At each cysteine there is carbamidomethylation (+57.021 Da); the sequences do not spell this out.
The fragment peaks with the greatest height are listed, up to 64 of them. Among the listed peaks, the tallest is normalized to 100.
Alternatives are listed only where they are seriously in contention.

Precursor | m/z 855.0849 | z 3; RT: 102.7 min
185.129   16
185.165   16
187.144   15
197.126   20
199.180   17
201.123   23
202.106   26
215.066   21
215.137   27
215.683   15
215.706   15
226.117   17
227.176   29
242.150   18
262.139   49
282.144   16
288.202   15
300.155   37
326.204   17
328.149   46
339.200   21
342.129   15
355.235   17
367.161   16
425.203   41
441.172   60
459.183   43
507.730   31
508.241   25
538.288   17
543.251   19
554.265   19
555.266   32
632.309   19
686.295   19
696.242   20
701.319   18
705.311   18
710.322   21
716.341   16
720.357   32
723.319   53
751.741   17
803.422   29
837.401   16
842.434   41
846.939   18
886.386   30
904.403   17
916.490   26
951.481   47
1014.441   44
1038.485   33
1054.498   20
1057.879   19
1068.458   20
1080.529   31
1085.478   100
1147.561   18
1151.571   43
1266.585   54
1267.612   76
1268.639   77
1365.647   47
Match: [Acetyl]-VHTVEDYQAIVDAEWNILYDK - 0.70
Precursor neutral mass: 2562.233 Da
Peak identities: 262.139 -> y2+, 425.203 -> y3+, 538.288 -> y4+, 951.481 -> y7+, 1080.529 -> y8+, 1151.571 -> y9+, 1266.585 -> y10+, 1365.647 -> y11+, 723.319 -> b6+, 886.386 -> b7+, 1014.441 -> b8+, 507.730 -> b8++, 1085.478 -> b9+, 543.251 -> b9++, 705.311 -> b6-H2O+, 1068.458 -> b9-NH3+

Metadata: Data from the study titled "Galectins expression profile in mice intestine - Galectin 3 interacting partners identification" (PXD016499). The biological source of the sample is Mus musculus. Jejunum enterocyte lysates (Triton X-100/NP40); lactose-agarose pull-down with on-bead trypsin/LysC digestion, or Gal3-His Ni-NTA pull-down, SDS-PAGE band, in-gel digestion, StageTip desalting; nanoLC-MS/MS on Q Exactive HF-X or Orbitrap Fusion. Conditions of this sample: strain: C57BL/6; material: jejunum enterocytes. Digested with trypsin. Ion dissociation was performed by HCD.